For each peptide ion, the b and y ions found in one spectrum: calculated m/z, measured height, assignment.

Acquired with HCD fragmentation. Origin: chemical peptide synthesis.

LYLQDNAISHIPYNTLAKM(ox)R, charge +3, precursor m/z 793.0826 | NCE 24
	175.1190:2.4 = y1
	277.1547:99.5 = b2
	317.6889:1.8 = y5^2+
	322.1544:2.1 = y2
	368.2127:3.5 = y6^2+
	390.2387:23.2 = b3
	425.2342:3.2 = y7^2+
	450.2493:1.8 = y3
	518.2973:8.0 = b4
	521.2864:9.3 = y4
	555.2922:41.6 = y9^2+
	578.2933:16.7 = b10^2+
	611.8343:8.9 = y10^2+
	633.3243:5.4 = b5
	634.3705:4.6 = y5
	634.8353:4.2 = b11^2+
	680.3637:7.9 = y11^2+
	683.3617:1.3 = b12^2+
	723.8798:21.1 = y12^2+
	735.4182:3.7 = y6
	747.3672:1.4 = b6
	780.4218:22.0 = y13^2+
	815.9403:14.3 = y14^2+
	818.4043:4.4 = b7
	821.9149:1.9 = b14^2+
	849.4611:4.9 = y7
	872.4387:1.8 = b15^2+
	872.9618:27.4 = y15^2+
	930.4753:60.8 = y16^2+
	931.4883:37.1 = b8
	994.5046:83.8 = y17^2+
	1012.5244:4.6 = y8
	1051.0466:100.0 = y18^2+
	1109.5771:39.7 = y9
	1132.5782:10.8 = y19^2+
	1155.5793:6.4 = b10
	1222.6613:1.9 = y10
	1268.6633:9.0 = b11

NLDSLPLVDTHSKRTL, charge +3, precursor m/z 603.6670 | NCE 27
	132.1019:1.4 = y1
	228.1343:23.7 = b2
	233.1496:0.4 = y2
	343.1612:5.2 = b3
	371.2219:0.3 = y6^2+
	389.2507:1.5 = y3
	421.7458:2.8 = y7^2+
	430.1932:4.0 = b4
	479.2592:1.6 = y8^2+
	517.3456:0.8 = y4
	528.7935:3.9 = y9^2+
	543.2773:1.5 = b5
	585.3355:2.4 = y10^2+
	603.3117:11.9 = b11^2+
	633.8619:100.0 = y11^2+
	690.4039:8.9 = y12^2+
	733.9199:28.0 = y13^2+
	741.4366:1.7 = y6
	791.4334:85.7 = y14^2+
	842.4843:3.4 = y7
	847.9754:2.4 = y15^2+
	957.5112:4.3 = y8
	1056.5796:2.4 = y9
	1169.6637:0.6 = y10
	1266.7164:3.3 = y11

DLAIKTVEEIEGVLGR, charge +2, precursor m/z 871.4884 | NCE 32
	175.1190:3.7 = y1
	229.1183:32.9 = b2
	232.1404:4.6 = y2
	300.1554:100.0 = b3
	345.2245:6.9 = y3
	413.2395:15.2 = b4
	444.2929:1.3 = y4
	500.2715:0.3 = b9^2+
	501.3144:14.1 = y5
	541.3344:1.8 = b5
	630.3569:8.5 = y6
	642.3821:11.0 = b6
	665.3723:30.4 = y12^2+
	721.9143:11.1 = y13^2+
	741.4505:3.1 = b7
	743.4410:9.7 = y7
	757.4329:9.1 = y14^2+
	813.9749:6.8 = y15^2+
	870.4931:2.2 = b8
	872.4836:13.1 = y8
	999.5357:1.2 = b9
	1001.5262:25.7 = y9
	1100.5946:22.4 = y10
	1112.6198:0.9 = b10
	1201.6423:52.7 = y11
	1241.6624:0.7 = b11
	1329.7373:18.2 = y12
	1397.7522:0.4 = b13
	1442.8213:1.0 = y13

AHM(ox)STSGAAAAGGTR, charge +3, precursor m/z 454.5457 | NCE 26
	175.1190:4.1 = y1
	209.1033:3.1 = b2
	231.1270:6.7 = y5^2+
	266.6455:5.8 = y6^2+
	276.1666:0.6 = y2
	302.1641:3.8 = y7^2+
	333.1881:12.8 = y3
	344.6396:3.3 = b7^2+
	356.1387:3.1 = b3
	380.1581:23.7 = b8^2+
	390.2096:100.0 = y4
	415.6767:39.1 = b9^2+
	451.1953:17.6 = b10^2+
	461.2467:92.9 = y5
	486.7138:2.3 = b11^2+
	532.2838:59.6 = y6
	544.2184:1.6 = b5
	603.3209:23.8 = y7
	631.2504:0.8 = b6
	674.3580:1.8 = y8
	688.2719:14.8 = b7
	759.3090:45.8 = b8
	818.4115:0.7 = y10
	830.3461:33.9 = b9
	901.3832:9.1 = b10

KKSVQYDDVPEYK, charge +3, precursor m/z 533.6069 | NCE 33
	129.1022:12.9 = b2^2+
	147.1128:7.7 = y1
	222.1525:1.5 = b4^2+
	257.1972:3.9 = b2
	268.6394:18.0 = y4^2+
	286.1818:0.9 = b5^2+
	310.1761:41.2 = y2
	318.1736:1.1 = y5^2+
	344.2292:1.0 = b3
	367.7134:1.5 = b6^2+
	425.2269:5.4 = b7^2+
	439.2187:5.5 = y3
	443.2976:3.8 = b4
	482.7404:14.4 = b8^2+
	514.7322:1.3 = y8^2+
	532.2745:2.1 = b9^2+
	536.2715:100.0 = y4
	571.3562:9.7 = b5
	580.8010:0.7 = b10^2+
	635.3399:14.8 = y5
	645.3223:1.5 = b11^2+
	734.4196:2.2 = b6
	735.8592:1.6 = y12^2+
	750.3668:15.8 = y6
	849.4465:1.7 = b7
	865.3938:17.7 = y7
	964.4734:9.2 = b8
	1028.4572:9.6 = y8
	1063.5419:3.4 = b9

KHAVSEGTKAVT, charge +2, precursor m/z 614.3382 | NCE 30
	110.0706:6.6 = H immonium
	120.0655:2.6 = y1
	219.1339:6.1 = y2
	266.1612:21.7 = b2
	290.1711:1.6 = y3
	337.1983:10.1 = b3
	396.7085:2.7 = y8^2+
	405.7089:2.1 = b8^2+
	418.2660:5.4 = y4
	436.2667:13.0 = b4
	469.7563:27.8 = b9^2+
	481.7613:3.9 = y10^2+
	505.2749:73.0 = b10^2+
	523.2987:4.7 = b5
	550.2908:55.6 = y11^2+
	554.8091:100.0 = b11^2+
	576.3351:3.4 = y6
	652.3413:5.5 = b6
	705.3777:3.1 = y7
	709.3628:3.7 = b7
	792.4098:16.4 = y8
	810.4105:15.4 = b8
	891.4782:11.3 = y9
	938.5054:10.8 = b9
	962.5153:26.7 = y10
	1009.5425:6.6 = b10
	1099.5742:6.5 = y11

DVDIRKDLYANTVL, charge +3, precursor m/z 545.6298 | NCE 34
	132.1019:100.0 = y1
	215.1026:39.8 = b2
	231.1703:9.1 = y2
	330.1296:26.9 = b3
	421.7220:5.5 = b7^2+
	443.2137:2.0 = b4
	478.2640:2.9 = b8^2+
	559.7957:5.7 = b9^2+
	595.3142:19.8 = b10^2+
	599.3148:13.1 = b5
	652.3357:32.3 = b11^2+
	680.3614:19.1 = y6
	702.8595:17.6 = b12^2+
	727.4097:3.2 = b6
	842.4366:11.3 = b7
	955.5208:10.2 = b8
	1118.5841:8.8 = b9
	1189.6212:8.2 = b10

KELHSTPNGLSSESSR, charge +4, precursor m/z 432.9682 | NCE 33
	175.1190:56.5 = y1
	254.6475:4.4 = b4^2+
	258.1448:3.1 = b2
	262.1510:25.6 = y2
	283.1324:6.0 = y5^2+
	298.1635:2.8 = b5^2+
	322.1664:2.9 = b9^3+
	326.6485:1.8 = y6^2+
	348.6874:13.4 = b6^2+
	349.1830:100.0 = y3
	371.2289:2.7 = b3
	388.8718:1.2 = b11^3+
	397.2138:10.0 = b7^2+
	417.8824:4.1 = b12^3+
	454.2352:19.8 = b8^2+
	478.2256:57.7 = y4
	482.7460:85.9 = b9^2+
	508.2878:12.8 = b4
	539.2880:6.5 = b10^2+
	565.2576:62.1 = y5
	595.3198:4.2 = b5
	626.3200:3.3 = b12^2+
	652.2897:79.0 = y6
	696.3675:15.1 = b6
	964.4847:7.3 = b9

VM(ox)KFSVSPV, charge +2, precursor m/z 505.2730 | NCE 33
	118.0863:3.4 = y1
	215.1390:100.0 = y2
	247.1111:4.6 = b2
	302.1711:11.3 = y3
	375.2061:2.3 = b3
	446.7335:1.7 = b8^2+
	522.2745:2.3 = b4
	609.3065:3.7 = b5
	708.3749:1.9 = b6
	763.4349:4.1 = y7
	795.4069:5.4 = b7
	892.4597:1.1 = b8
	910.4703:2.0 = y8

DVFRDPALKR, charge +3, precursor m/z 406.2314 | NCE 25
	152.1106:0.1 = y2^2+
	175.1190:3.1 = y1
	208.6526:0.8 = y3^2+
	215.1026:2.3 = b2
	244.1712:0.7 = y4^2+
	259.6397:0.2 = b4^2+
	292.6976:100.0 = y5^2+
	303.2139:3.2 = y2
	317.1532:1.1 = b5^2+
	350.2110:0.1 = y6^2+
	362.1711:0.1 = b3
	365.6796:0.9 = b6^2+
	401.1981:0.4 = b7^2+
	416.2980:10.2 = y3
	428.2616:1.6 = y7^2+
	487.3351:7.2 = y4
	501.7958:25.3 = y8^2+
	518.2722:2.3 = b4
	551.3300:0.7 = y9^2+
	584.3879:1.1 = y5
	633.2991:27.7 = b5
	699.4148:0.2 = y6
	730.3519:0.4 = b6
	801.3890:0.9 = b7
	914.4730:0.1 = b8